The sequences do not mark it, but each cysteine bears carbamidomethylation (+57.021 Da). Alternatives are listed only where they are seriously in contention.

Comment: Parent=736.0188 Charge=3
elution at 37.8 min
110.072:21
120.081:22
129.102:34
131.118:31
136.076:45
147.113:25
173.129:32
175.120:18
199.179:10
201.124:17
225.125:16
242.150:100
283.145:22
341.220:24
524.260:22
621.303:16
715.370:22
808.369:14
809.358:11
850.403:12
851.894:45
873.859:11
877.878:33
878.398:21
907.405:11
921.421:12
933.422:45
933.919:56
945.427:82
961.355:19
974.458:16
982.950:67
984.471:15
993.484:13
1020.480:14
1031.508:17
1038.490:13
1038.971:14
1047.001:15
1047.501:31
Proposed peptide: LQVYSFTGDHLPESQAEER
Est. probability: 90%
Mods: none
Calculated monoisotopic mass: 2205.0338 Da
Error: +0.3 ppm
Matched intensity: 59%
Neutral mass: 2205.035 Da
Order not fixed by the main ion series: Y4-S5, F6-L11, P12-Q15, A16-E18
Ions assigned: 110.072 [immonium H] | 120.081 [immonium F] | 136.076 [immonium Y] | 175.120 [y_1] | 225.125 [b_2-NH3] | 242.150 [b_2] | 341.220 [b_3] | 808.369 [y_14++] | 851.894 [b_15++] | 933.422 [y_16++] | 933.919 [y_16++ isotope] | 945.427 [y_8] | 974.458 [y_17-NH3++] | 982.950 [y_17++] | 993.484 [b_9-H2O] | 1047.001 [y_18++] | 1047.501 [y_18++ isotope]

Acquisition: The sample was obtained from Scophthalmus maximus. Experimental condition: material: liver lipid droplets; time: 48 hours post-injection; treatment: PBS injection (control). Enzyme: trypsin. Fragmentation was carried out by HCD, with Q Exactive HF as the instrument.